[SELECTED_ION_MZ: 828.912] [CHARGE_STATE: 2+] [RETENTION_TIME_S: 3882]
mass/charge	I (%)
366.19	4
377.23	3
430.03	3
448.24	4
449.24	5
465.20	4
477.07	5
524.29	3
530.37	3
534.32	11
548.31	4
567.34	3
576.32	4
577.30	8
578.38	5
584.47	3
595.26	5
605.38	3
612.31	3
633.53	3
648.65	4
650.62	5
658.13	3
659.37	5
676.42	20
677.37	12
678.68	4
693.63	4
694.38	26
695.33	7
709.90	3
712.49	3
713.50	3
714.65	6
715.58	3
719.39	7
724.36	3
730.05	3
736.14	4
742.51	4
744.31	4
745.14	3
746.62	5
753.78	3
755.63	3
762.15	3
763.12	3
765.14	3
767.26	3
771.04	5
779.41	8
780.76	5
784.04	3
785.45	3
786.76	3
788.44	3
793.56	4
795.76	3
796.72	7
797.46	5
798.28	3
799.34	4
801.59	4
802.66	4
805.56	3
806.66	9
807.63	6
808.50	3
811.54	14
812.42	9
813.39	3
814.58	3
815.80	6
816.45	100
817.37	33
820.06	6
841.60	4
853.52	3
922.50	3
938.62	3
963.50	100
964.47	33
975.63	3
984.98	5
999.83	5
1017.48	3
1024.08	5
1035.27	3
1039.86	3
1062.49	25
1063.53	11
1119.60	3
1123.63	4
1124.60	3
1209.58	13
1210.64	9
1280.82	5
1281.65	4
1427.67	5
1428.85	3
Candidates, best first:
1. TQFAFVFPGQGSQSR, 0.99
Calculated monoisotopic mass: 1655.8056 Da | Cleavages seen: 8 of 14 | Residues the ladder does not order: T1-Q2, G9-Q10, G11-R15
What each peak is: y5 (534.32); y7 (719.39); y8 (816.45); y9 (963.50); y10 (1062.49); y11 (1209.58); y13 (1427.67); b3 (377.23); b4 (448.24); b5 (595.26); b6 (694.38); b7 (841.60); b8 (938.62); b10 (1123.63); b5-18 (577.30); b6-18 (676.42); a5 (567.34); b6 iso1 (695.33); y8 iso1 (817.37); y9 iso1 (964.47); y10 iso1 (1063.53); b10 iso1 (1124.60); y11 iso1 (1210.64); y13 iso1 (1428.85)

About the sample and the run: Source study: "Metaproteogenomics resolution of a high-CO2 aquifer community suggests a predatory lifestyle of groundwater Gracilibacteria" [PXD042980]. Sample details: organism: groundwater microbial community; material: filtered groundwater biomass; setting: high-CO2 cold-water geyser groundwater; extract: SDS protein extract, in-gel tryptic digest. For digestion, trypsin was used. Mass spectrometer: LTQ Orbitrap Elite. Fragmentation method: CID. Fragment m/z values are accurate only to about 0.5.